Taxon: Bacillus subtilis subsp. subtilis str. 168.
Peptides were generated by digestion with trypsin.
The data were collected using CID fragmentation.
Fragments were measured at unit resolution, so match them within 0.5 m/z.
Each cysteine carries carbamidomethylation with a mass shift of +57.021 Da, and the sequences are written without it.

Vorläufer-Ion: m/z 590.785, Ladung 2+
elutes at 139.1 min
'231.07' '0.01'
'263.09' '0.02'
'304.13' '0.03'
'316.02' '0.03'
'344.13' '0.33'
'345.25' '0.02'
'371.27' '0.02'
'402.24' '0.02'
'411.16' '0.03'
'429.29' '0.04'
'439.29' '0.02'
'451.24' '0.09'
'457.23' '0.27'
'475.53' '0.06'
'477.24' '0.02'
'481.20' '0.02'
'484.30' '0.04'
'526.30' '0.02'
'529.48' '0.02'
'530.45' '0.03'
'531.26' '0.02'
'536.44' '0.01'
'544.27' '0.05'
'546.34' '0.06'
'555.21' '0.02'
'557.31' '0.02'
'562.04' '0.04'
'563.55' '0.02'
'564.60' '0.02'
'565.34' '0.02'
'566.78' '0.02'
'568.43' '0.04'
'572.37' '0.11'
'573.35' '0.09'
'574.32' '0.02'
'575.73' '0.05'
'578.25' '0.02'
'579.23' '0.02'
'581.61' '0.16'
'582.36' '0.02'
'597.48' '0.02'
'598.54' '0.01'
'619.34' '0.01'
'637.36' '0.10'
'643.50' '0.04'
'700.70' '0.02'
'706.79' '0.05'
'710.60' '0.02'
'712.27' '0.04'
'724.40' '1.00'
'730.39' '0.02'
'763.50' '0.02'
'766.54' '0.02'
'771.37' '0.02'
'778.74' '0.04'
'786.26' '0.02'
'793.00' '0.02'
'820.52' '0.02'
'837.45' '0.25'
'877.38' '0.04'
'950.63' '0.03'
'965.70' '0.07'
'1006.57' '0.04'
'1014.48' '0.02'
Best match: DDLISWFER
Conf.: confident, 99%
Close rivals: n/a
PTMs: none
Calculated monoisotopic mass: 1179.5560 Da
Share of listed intensity explained: 64%
Cleavages seen: 7 of 8
Protein's organism: Bacillus subtilis
Stretches of unproven order: none
Fragment assignments: 304.13: y2, 451.24: y3, 637.36: y4, 724.40: y5, 837.45: y6, 950.63: y7, 344.13: b3, 457.23: b4, 544.27: b5, 730.39: b6, 877.38: b7, 1006.57: b8, 712.27: b6-18, 429.29: a4, 581.61: p-18^2